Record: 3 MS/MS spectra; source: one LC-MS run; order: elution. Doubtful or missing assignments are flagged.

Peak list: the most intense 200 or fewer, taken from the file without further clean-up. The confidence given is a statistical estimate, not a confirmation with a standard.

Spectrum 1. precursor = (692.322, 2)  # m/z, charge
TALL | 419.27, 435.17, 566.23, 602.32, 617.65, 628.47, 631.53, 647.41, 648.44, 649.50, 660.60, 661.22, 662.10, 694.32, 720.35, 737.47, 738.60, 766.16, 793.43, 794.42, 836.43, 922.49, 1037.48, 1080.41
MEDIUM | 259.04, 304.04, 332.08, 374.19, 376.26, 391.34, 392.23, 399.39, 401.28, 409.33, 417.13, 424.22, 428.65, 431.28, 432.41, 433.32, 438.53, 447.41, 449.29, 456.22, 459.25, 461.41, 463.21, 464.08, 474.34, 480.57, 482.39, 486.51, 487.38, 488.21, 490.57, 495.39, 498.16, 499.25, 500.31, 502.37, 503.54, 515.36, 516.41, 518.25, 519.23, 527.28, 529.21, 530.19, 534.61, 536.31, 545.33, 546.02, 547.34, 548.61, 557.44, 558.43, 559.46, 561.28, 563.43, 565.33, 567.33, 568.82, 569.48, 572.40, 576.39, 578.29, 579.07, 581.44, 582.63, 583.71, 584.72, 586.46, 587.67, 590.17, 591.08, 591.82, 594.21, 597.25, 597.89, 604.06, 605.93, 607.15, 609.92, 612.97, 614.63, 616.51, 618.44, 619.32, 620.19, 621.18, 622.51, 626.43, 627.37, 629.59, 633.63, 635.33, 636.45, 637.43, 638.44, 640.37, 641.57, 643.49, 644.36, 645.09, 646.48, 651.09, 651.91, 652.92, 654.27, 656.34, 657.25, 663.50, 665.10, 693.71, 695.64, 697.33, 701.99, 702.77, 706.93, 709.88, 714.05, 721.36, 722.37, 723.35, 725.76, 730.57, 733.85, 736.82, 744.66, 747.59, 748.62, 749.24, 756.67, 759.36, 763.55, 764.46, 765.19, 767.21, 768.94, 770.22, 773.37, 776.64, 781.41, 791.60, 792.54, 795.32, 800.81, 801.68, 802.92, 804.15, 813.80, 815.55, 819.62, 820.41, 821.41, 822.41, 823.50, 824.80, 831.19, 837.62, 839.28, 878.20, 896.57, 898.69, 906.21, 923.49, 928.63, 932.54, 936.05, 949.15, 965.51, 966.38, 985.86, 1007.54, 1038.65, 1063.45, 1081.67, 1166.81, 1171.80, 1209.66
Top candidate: FGVDEVK[Carbamyl]MMER (fairly high)
Matched intensity: 15%
Peak assignments:
* 566.23 = y4+
* 737.47 = y5+
* 836.43 = y6+
* 647.41 = b6+
* 419.27 = b4+
* 1080.41 = y8+
* 435.17 = y3+
* 738.60 = y5+ isotope
* 567.33 = y4+ isotope
* 304.04 = y2+ or b3+
* 965.51 = y7+
* 837.62 = y6+ isotope

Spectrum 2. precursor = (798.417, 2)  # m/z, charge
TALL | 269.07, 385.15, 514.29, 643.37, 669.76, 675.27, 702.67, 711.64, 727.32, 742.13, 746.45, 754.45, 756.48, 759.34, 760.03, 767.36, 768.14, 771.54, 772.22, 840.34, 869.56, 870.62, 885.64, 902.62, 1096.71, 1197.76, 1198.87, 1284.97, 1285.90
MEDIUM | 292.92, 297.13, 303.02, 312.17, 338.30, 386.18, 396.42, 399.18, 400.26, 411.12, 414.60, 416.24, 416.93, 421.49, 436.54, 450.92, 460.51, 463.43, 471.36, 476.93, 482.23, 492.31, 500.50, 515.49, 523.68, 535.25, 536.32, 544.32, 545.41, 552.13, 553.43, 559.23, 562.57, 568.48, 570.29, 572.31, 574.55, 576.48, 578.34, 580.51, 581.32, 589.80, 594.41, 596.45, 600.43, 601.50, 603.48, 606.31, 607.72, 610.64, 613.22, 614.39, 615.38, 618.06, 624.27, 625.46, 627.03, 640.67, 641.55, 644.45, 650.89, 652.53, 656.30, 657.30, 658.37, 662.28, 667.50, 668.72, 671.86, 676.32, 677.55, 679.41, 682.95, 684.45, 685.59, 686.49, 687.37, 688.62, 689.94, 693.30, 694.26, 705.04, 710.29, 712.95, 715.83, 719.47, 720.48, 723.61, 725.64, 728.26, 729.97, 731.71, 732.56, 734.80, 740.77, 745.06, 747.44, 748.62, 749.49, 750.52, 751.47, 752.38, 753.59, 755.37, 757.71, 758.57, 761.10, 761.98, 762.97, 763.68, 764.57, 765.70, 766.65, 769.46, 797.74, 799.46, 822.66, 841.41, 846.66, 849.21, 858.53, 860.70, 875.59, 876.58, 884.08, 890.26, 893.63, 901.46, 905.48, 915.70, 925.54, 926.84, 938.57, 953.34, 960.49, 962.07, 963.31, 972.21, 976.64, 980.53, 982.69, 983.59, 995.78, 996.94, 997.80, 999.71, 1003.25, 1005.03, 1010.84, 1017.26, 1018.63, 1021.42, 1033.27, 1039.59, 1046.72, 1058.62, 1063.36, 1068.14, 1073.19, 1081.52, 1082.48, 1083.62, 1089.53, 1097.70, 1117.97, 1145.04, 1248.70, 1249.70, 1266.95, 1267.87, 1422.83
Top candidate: [Carbamyl]-MHSTNLLLEEPIR (fairly high)
Matched intensity: 24%
Peak assignments:
* 711.64 = y12++ or b12++
* 869.56 = y7+
* 756.48 = y6+
* 1197.76 = y10+
* 727.32 = b6+
* 643.37 = y5+
* 514.29 = y4+
* 385.15 = y3+
* 840.34 = b7+
* 1198.87 = y10+ isotope
* 1096.71 = y9+
* 870.62 = y7+ isotope
* 728.26 = b6+ isotope
* 1097.70 = y9+ isotope
* 644.45 = y5+ isotope
* 312.17 = b2+
* 841.41 = b7+ isotope
* 1082.48 = b9+
* 710.29 = b6-NH3+
* 982.69 = y8+
* 482.23 = b4-H2O+
* 399.18 = b3+
* 1083.62 = b9+ isotope
* 515.49 = y4+ isotope

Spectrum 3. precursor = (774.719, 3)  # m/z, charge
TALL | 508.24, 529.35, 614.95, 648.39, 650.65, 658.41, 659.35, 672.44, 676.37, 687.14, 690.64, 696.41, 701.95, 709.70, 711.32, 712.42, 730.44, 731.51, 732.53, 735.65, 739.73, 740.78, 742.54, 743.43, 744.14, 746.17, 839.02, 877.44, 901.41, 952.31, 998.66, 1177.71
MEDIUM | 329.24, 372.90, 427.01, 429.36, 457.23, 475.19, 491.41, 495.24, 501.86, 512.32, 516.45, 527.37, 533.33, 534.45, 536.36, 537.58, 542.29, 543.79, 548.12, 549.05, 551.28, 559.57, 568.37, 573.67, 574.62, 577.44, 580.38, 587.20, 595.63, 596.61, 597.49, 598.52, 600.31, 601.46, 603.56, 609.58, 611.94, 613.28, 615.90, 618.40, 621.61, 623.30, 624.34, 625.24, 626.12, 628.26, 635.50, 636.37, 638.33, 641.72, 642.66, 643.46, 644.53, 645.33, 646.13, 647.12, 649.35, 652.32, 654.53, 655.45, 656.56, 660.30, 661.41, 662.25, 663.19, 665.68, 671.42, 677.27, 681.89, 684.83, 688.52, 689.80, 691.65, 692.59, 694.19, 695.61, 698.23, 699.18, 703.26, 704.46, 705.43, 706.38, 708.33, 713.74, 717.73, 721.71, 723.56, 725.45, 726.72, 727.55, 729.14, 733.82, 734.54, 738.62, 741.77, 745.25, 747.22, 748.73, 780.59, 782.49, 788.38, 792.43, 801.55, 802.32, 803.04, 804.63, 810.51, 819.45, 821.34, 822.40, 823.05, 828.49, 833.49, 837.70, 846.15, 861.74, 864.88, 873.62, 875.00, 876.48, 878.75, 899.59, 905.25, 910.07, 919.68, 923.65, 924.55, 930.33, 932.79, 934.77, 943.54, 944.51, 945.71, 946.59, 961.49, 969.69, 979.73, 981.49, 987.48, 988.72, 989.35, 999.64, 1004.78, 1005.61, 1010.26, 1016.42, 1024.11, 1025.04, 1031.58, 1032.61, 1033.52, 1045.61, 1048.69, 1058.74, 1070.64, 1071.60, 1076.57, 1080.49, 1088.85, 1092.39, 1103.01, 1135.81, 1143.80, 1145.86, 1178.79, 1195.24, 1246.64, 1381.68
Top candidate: [Carbamyl]-ILKESGM[Oxidation]TLITAEDLDDAAEK (low); or ILK[Carbamyl]ESGM[Oxidation]TLITAEDLDDAAEK (very low)
The fragments leave the site open.
Peak assignments (best match):
* 648.39 = y6+
* 876.48 = y8+
* 1032.61 = b9+
* 533.33 = y5+
* 1024.11 = b19++
* 527.37 = b4+
* 1033.52 = b9+ isotope
* 1246.64 = b11+
* 1076.57 = y10+
* 671.42 = b6+
* 649.35 = y6+ isotope

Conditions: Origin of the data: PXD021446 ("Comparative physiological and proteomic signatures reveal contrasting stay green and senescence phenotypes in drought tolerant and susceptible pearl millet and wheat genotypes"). Species listed for the study: Triticum aestivum and [Pennisetum] glaucum subsp. monodii. SDS/phenol protein extraction, SDS-PAGE pre-fractionation, in-gel trypsin digestion; 1 µg peptides on EASY-Spray C18 50 cm column, 90 min gradient, nESI-MS/MS on LTQ Orbitrap Elite, top-20 CID data-dependent acquisition; NSAF label-free quantification. Sample details: extract: total protein, SDS-PAGE pre-fractionated, in-gel tryptic digest. Proteins were digested with trypsin. Acquisition: CID on LTQ Orbitrap Elite. MS2 resolution: low (0.5 m/z tolerance).